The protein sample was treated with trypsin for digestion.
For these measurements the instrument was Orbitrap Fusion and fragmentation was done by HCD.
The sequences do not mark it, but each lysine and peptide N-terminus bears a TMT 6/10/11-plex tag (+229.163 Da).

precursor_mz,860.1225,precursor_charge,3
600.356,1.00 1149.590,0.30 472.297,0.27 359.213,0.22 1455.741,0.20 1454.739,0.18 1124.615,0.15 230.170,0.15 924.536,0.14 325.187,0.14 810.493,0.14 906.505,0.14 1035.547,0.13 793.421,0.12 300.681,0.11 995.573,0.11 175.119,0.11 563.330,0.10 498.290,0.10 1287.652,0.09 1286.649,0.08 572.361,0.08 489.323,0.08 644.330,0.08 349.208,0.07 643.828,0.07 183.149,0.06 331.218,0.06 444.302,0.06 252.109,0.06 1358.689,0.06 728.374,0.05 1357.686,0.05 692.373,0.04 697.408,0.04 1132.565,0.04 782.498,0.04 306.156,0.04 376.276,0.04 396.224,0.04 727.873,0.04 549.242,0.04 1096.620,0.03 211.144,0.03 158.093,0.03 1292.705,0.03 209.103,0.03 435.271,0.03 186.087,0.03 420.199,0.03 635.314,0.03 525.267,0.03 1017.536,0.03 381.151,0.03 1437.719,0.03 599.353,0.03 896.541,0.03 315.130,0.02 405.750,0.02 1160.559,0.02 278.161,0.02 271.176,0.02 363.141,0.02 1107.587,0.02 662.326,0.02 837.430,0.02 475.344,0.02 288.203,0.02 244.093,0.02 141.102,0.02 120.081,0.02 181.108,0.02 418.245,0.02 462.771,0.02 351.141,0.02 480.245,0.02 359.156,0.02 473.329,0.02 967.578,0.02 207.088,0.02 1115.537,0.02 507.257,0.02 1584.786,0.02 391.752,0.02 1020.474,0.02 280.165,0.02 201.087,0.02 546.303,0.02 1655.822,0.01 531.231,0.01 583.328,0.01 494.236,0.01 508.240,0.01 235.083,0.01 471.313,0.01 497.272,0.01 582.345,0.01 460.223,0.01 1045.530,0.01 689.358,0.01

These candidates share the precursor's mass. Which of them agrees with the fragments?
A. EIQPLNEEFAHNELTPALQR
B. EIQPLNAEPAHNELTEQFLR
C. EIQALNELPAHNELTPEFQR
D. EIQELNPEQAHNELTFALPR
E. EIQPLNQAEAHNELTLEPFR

Candidate B: EIQPLNAEPAHNELTEQFLR. The counts of b and y ions that match are 7 for A, 23 for B, 4 for C, 4 for D and 9 for E.

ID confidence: firm
What each peak is: imm(F) = 120.081; y1-NH3 = 158.093; y1 = 175.119; int AH-CO = 181.108; int PL-CO = 183.149; int NA = 186.087; int AE = 201.087; int AH = 209.103; int PL = 211.144; whole tag = 230.170; int NE = 244.093; int HN = 252.109; y2-NH3 = 271.176; y2 = 288.203; int PAH = 306.156; int NAE = 315.130; int PLN = 325.187; a1 = 331.218; int TEQ = 359.156; b1 = 359.213; int HNE-H2O = 363.141; int HNE = 381.151; int PLNA = 396.224; y3-NH3 = 418.245; int PAHN = 420.199; y3 = 435.271; a2 = 444.302; b2 = 472.297; int HNEL = 494.236; int PLNAE = 525.267; y4-NH3 = 546.303; int PAHNE = 549.242; y4 = 563.330; a3 = 572.361; b3-H2O = 582.345; b3-NH3 = 583.328; b3 = 600.356; y10-NH3++ = 635.314; y10++ = 643.828; y10++ isotope = 644.330; int PAHNEL = 662.326; y5 = 692.373; b4 = 697.408; y12++ = 727.873; y12++ isotope = 728.374; a5 = 782.498; y6 = 793.421; b5 = 810.493; a6 = 896.541; y7 = 906.505; b6 = 924.536; a7 = 967.578; b7 = 995.573; y8-H2O = 1017.536; y8 = 1035.547; a8 = 1096.620; b8-NH3 = 1107.587; b8 = 1124.615; y9-NH3 = 1132.565; y9 = 1149.590; y10 = 1286.649; y10 isotope = 1287.652; b10 = 1292.705; y11 = 1357.686; y11 isotope = 1358.689; y12-NH3 = 1437.719; y12 = 1454.739; y12 isotope = 1455.741; b13-NH3 = 1655.822